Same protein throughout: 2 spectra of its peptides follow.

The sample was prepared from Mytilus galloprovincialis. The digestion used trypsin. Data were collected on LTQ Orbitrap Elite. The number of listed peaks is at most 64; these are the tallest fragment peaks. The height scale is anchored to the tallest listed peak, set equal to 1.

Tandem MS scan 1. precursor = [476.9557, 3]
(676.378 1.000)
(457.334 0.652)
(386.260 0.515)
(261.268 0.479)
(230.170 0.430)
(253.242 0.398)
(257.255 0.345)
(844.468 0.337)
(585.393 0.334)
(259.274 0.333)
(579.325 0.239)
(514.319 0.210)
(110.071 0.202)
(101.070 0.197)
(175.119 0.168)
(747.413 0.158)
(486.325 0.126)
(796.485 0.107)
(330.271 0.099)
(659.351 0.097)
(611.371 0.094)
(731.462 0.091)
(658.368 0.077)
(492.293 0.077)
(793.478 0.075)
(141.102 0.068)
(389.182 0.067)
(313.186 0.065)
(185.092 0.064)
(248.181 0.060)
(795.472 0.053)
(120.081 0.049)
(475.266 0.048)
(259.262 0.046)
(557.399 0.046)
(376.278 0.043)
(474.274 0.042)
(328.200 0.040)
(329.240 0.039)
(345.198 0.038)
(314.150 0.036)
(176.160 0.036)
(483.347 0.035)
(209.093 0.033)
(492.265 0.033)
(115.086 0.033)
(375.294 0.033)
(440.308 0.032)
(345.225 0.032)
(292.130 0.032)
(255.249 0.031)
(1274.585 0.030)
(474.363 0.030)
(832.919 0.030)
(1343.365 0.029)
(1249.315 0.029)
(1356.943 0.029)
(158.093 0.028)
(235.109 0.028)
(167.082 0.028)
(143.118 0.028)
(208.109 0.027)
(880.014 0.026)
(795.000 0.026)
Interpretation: VK[+229.1629]QPAPSFGIR
Est. probability: 99%
Assignments: y(6) = 676.378, b(2) = 457.334, tag ion = 230.170, y(8) = 844.468, b(3) = 585.393, y(5) = 579.325, imm(Q) = 101.070, y(1) = 175.119, y(7) = 747.413, int K[+229.1629]Q = 486.325, y(6)-NH3 = 659.351, y(6)-H2O = 658.368, y(4) = 492.293, int PSFG = 389.182, int PS = 185.092, imm(F) = 120.081, y(4)-NH3 = 475.266, a(3) = 557.399, y(3)-NH3 = 328.200, b(2)-NH3 = 440.308, y(3) = 345.225, int SFG = 292.130, y(1)-NH3 = 158.093, int SF = 235.109, int PS-H2O = 167.082

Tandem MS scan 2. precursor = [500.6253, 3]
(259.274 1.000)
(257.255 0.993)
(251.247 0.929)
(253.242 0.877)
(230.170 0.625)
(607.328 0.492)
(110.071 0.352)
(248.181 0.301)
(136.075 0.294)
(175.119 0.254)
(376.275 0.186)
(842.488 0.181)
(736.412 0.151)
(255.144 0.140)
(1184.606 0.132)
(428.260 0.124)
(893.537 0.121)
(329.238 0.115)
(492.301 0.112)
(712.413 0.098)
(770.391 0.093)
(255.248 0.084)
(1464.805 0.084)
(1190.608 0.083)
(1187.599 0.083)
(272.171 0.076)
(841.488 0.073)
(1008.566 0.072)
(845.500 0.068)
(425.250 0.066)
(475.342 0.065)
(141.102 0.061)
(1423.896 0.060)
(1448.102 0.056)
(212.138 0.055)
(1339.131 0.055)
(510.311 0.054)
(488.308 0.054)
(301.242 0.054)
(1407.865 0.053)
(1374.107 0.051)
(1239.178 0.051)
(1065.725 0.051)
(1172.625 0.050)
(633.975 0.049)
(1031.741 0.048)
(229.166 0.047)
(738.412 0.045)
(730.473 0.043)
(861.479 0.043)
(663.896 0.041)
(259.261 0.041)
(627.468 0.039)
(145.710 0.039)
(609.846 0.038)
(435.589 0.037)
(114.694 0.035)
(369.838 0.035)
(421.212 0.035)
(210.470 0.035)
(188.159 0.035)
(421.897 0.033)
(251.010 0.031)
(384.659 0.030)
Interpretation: [+229.1629]-VYN[+0.9840]YTK[+229.1629]PR
Est. probability: 99%
Assignments: tag ion = 230.170, b(3) = 607.328, imm(Y) = 136.075, y(1) = 175.119, y(2)-NH3 = 255.144, y(5) = 893.537, b(1) = 329.238, b(2) = 492.301, b(4) = 770.391, y(2) = 272.171, y(6) = 1008.566, a(1) = 301.242, y(4) = 730.473

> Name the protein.
Outer dense fiber protein 3 (MGAL_10B080979, A0A8B6DGA0).

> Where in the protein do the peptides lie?
VYNYTKPR (2-9), VKQPAPSFGIR (228-238).

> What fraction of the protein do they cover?
19 of its 252 residues (8%).